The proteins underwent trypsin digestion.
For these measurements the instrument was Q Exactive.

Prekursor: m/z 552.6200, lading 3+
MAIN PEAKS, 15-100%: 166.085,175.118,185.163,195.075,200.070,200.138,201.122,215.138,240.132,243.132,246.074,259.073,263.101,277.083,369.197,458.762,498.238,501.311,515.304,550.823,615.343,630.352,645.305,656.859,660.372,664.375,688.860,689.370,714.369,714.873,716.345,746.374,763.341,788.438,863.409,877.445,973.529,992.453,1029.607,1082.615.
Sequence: KQFE[Methyl]K[Methyl]VQLAEM[Oxidation]NF, probability 70% / K[Methyl]QFE[Methyl]KVQLAEM[Oxidation]NF, probability 5% / K[Methyl]QFEK[Methyl]VQLAEM[Oxidation]NF, probability 5% / another sequence or form, probability 20%
Too few site-determining ions to place the modification firmly.
Ions assigned (top candidate):
| m/z | ion |
|---|---|
| 166.085 | y1 |
| 240.132 | b2-17 |
| 263.101 | y2-17 |
| 458.762 | b7^2 |
| 515.304 | b8^2 |
| 550.823 | b9^2 |
| 615.343 | b10^2 |
| 688.860 | b11^2 |
| 1029.607 | b8 |